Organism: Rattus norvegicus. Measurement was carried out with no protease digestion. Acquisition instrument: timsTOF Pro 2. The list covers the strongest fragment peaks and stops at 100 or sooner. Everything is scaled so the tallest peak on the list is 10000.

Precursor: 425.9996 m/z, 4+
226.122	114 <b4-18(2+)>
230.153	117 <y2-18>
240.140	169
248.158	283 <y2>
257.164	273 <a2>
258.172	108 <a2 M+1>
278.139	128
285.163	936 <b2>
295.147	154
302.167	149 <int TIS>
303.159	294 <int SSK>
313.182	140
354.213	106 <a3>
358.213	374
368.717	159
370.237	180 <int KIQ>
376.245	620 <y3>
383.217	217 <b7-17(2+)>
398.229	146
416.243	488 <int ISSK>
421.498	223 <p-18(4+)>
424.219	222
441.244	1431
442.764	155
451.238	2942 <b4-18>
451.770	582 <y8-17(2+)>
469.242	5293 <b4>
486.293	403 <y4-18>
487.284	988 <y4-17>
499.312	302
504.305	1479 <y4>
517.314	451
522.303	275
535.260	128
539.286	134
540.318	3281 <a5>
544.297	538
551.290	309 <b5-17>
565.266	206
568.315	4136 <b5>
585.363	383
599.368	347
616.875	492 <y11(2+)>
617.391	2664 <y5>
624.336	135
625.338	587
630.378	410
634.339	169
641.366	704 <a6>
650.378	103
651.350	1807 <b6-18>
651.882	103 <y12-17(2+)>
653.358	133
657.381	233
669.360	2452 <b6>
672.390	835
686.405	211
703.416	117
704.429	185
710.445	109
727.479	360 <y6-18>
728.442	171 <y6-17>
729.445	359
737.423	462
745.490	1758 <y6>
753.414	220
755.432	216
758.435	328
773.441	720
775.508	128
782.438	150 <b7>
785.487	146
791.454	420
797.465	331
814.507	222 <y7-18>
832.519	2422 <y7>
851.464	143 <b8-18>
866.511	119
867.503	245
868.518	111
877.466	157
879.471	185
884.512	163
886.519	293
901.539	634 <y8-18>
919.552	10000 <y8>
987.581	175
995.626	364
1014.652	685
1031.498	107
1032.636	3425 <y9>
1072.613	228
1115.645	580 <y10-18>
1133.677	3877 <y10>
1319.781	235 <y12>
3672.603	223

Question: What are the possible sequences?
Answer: RQPSVTISSKIQKTK
Assignment confidence: confident
Competing matches: -

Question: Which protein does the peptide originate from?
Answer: Neurofilament medium polypeptide (Nefm, P12839), residues 426 to 440.

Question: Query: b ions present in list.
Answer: b2, b4, b5, b6 and b7.

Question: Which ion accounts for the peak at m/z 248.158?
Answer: m/z: 248.158 | Ion: y2 | Description: the last 2 residues (TK), charge 1+